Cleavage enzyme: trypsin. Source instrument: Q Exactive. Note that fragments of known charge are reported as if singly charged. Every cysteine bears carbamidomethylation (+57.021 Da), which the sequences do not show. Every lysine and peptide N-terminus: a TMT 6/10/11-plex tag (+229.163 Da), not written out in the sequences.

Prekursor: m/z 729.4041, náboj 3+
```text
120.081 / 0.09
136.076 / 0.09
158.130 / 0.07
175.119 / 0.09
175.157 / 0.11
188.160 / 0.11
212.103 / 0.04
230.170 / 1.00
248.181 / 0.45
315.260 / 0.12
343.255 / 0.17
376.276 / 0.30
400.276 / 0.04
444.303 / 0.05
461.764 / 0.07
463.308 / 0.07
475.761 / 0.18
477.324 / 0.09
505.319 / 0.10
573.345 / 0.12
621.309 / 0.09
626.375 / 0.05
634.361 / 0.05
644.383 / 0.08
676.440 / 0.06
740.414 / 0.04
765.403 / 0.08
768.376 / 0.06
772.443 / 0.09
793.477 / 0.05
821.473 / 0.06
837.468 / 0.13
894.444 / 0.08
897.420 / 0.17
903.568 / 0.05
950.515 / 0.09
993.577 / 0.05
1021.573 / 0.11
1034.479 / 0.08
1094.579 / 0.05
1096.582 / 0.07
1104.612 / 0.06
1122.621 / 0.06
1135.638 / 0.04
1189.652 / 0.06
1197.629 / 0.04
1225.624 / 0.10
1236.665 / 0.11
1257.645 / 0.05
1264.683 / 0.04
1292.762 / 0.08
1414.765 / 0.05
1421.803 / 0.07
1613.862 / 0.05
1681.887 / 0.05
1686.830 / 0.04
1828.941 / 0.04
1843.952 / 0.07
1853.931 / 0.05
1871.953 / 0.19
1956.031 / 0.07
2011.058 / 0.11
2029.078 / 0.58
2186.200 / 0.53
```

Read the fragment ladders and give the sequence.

The precursor at m/z 729.4041, charge 3+, has a neutral mass of 2185.190 Da.

y series | from C-terminus | start H2O + H+ (19.018):
y1 376.276: +357.258 = K(+229.16)
y2 505.319: +129.043 = E
y3 634.361: +129.042 = E
y4 765.403: +131.042 = M
y5 894.444: +129.041 = E
y7 1414.765: +520.321 = possibly K(+229.16) + Y (order not shown)
y9 1613.862: +199.097 = possibly A + Q (order not shown)
y11 1843.952: +230.090 = possibly E + T, or M + V (order not shown)
Delta mass, final y ion to intact peptide (MH+): 342.25 = L/I with the terminal +229.16

b fragments, read from the N-terminus, starting with one proton (1.007):
b1 343.255: +342.248 = L/I with the terminal +229.16
b2 444.303: +101.048 = T
b3 573.345: +129.042 = E
b4 644.383: +71.038 = A
b5 772.443: +128.060 = Q
b7 1292.762: +520.319 = possibly K(+229.16) + Y (order not shown)
b8 1421.803: +129.041 = E
b10 1681.887: +260.084 = possibly E + M (order not shown)
From the last b ion to the whole peptide (MH+, less water): 486.30 = possibly E + K(+229.16) (order not shown)

Together the steps give LTEAQ(520.319 Da)EMEEK, with each open stretch written as its mass. L stands for leucine or isoleucine, which have the same mass.

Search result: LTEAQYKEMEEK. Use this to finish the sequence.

520.319: YK[TMT6plex], 520.321 by calculation
Peptide mass: 2185.191 Da (calculated).

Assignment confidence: 0.99
Explained peaks:
y1 +K: 376.276
y2 +E: 505.319
y3 +E: 634.361
y4 +M: 765.403
y5 +E: 894.444
y7 +YK: 1414.765
y9 +AQ: 1613.862
y11 +TE: 1843.952
b1 +L: 343.255
b2 +T: 444.303
b3 +E: 573.345
b4 +A: 644.383
b5 +Q: 772.443
b7 +YK: 1292.762
b8 +E: 1421.803
b10 +ME: 1681.887
b4-H2O: 626.375
a1: 315.260
p: 2186.200
Y immonium: 136.076
tag ion: 230.170